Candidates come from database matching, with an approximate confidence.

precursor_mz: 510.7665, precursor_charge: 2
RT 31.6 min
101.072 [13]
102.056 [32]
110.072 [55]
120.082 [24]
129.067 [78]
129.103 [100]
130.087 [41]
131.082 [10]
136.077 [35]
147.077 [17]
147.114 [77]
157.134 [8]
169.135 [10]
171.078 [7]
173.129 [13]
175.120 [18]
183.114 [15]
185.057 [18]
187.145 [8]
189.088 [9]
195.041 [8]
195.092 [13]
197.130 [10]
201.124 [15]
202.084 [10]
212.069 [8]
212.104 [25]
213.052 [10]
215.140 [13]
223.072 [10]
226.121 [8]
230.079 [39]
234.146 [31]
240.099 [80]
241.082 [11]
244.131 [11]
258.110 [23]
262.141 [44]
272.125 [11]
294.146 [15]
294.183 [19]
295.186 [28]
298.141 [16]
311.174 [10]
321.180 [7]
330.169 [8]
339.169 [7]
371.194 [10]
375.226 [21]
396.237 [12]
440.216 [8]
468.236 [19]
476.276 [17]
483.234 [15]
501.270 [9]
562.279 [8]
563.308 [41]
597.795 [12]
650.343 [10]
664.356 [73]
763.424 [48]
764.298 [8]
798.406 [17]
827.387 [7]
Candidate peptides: {"EQVTSTLDK": "99%"}
Modified residues: none
Theoretical neutral mass: 1019.5135 Da
Precursor error: +4.8 ppm
Explained intensity: 46%
Source protein: Hsp12p (HSP12, A0A1D8PNC7)
Protein's organism: Candida albicans
Measured neutral mass: 1019.518 Da
Order not shown by the fragments: E1-Q2
Identified fragments:
101.072: imm. Q
102.056: a1
129.103: y1-H2O
130.087: y1-NH3
147.114: y1
240.099: b2-H2O
241.082: b2-NH3
244.131: y2-H2O
258.110: b2
262.141: y2
330.169: internal TLD
339.169: b3-H2O
375.226: y3
440.216: b4-H2O
476.276: y4
563.308: y5
664.356: y6
763.424: y7

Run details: Sample: Candida albicans. Conditions of this sample: material: isolated mitochondria; extract: FASP trypsin digest. Digestion of the proteins employed trypsin. MS instrument: LTQ Orbitrap Elite | fragmentation: HCD.